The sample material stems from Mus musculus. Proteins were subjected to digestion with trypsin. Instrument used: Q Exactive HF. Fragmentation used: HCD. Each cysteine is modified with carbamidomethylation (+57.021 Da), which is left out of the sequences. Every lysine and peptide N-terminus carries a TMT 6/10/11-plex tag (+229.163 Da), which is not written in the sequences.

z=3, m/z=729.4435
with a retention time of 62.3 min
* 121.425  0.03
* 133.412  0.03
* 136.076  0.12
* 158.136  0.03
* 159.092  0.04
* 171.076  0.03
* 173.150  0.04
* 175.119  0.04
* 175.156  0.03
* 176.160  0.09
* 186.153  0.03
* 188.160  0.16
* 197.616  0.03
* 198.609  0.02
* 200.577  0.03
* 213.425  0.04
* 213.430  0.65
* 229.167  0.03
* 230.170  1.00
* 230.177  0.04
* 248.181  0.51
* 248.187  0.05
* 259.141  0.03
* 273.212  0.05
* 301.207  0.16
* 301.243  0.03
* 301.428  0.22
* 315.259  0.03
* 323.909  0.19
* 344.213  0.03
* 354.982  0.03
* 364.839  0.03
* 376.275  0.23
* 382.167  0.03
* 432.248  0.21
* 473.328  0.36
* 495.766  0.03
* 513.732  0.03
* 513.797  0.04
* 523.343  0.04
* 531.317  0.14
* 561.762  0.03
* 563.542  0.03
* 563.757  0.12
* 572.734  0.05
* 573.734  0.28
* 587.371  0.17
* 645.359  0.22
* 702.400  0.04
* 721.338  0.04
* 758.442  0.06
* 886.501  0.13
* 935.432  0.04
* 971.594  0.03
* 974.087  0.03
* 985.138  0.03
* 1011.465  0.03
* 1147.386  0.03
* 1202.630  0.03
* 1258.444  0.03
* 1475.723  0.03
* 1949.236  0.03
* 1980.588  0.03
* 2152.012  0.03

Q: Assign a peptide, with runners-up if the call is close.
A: AMVNLQIQKDNPK
Estimated confidence: very likely, 90%
Other possibilities: none found

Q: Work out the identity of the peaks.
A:
ion	m/z
y1	376.275
y2	473.328
y3	587.371
y4	702.400
b1	301.207
b2	432.248
b3	531.317
b4	645.359
b5	758.442
b6	886.501
a1	273.212
whole tag	230.170

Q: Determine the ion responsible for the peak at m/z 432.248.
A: mz=432.248; ion=b2; description=the first 2 residues (AM), charge 1+